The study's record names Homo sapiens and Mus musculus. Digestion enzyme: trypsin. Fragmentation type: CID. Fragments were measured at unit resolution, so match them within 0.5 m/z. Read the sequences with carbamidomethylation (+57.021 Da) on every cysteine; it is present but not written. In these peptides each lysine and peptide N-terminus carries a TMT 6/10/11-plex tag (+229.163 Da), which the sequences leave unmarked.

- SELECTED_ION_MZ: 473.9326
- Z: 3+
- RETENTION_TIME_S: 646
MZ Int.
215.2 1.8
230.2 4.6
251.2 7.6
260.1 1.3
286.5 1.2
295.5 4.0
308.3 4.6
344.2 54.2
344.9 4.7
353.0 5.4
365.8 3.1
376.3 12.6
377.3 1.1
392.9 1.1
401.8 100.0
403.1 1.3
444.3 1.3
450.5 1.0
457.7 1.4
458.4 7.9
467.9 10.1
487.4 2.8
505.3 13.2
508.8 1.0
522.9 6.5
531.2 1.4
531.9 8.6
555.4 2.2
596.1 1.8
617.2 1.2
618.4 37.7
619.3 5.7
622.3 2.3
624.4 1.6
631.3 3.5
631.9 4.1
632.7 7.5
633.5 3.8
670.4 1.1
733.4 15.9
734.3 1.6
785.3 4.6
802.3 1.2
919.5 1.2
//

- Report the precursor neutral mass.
  Neutral mass: 1418.776 Da; formula: (m/z − 1.00728) × 3.

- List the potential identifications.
  RDADDLEK
Confidence: firm

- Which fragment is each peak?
  376.3 -> y1; 505.3 -> y2; 618.4 -> y3; 733.4 -> y4; 251.2 -> b2^2; 344.2 -> b4^2; 401.8 -> b5^2; 458.4 -> b6^2; 522.9 -> b7^2; 487.4 -> y2-H2O; 555.4 -> b3-NH3; 785.3 -> b5-NH3; 467.9 -> prec-H2O^3; 377.3 -> y1 13C; 619.3 -> y3 13C; 734.3 -> y4 13C

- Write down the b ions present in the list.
  b2, b4, b5, b6 and b7.

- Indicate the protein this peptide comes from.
  Spectrin alpha chain, erythrocytic 1 (Spta1, P08032, Mus musculus), residues 59 to 66.